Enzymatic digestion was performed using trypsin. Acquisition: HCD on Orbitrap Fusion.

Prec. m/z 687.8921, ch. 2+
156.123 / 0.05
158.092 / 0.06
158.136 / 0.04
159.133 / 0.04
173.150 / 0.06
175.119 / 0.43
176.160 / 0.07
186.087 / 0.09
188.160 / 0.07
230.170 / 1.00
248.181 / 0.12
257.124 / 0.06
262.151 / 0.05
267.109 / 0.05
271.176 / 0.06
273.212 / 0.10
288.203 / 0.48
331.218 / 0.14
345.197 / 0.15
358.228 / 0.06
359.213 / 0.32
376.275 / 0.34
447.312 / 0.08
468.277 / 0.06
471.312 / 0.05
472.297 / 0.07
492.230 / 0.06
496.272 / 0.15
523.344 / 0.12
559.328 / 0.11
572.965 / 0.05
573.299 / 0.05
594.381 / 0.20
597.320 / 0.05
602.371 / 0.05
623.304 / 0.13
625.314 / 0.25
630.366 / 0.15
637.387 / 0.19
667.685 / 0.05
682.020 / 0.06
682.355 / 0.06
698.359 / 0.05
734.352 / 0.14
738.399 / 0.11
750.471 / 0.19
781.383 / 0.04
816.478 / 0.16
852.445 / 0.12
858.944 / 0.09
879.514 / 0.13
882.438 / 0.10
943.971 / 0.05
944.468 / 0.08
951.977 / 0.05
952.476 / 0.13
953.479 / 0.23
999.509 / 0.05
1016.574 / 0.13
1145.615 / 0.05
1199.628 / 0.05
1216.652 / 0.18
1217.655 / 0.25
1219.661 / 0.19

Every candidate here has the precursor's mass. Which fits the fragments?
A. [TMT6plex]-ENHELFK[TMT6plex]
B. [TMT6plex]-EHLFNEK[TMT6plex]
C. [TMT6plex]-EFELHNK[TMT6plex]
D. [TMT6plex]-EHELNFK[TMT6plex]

Select D ([TMT6plex]-EHELNFK[TMT6plex]).

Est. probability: 0.99
What each peak is: 230.170 [cleaved tag]; 331.218 [a1]; 359.213 [b1]; 376.275 [y1]; 468.277 [a2]; 496.272 [b2]; 523.344 [y2]; 597.320 [a3]; 625.314 [b3]; 637.387 [y3]; 738.399 [b4]; 750.471 [y4]; 852.445 [b5]; 879.514 [y5]; 999.509 [b6]; 1016.574 [y6]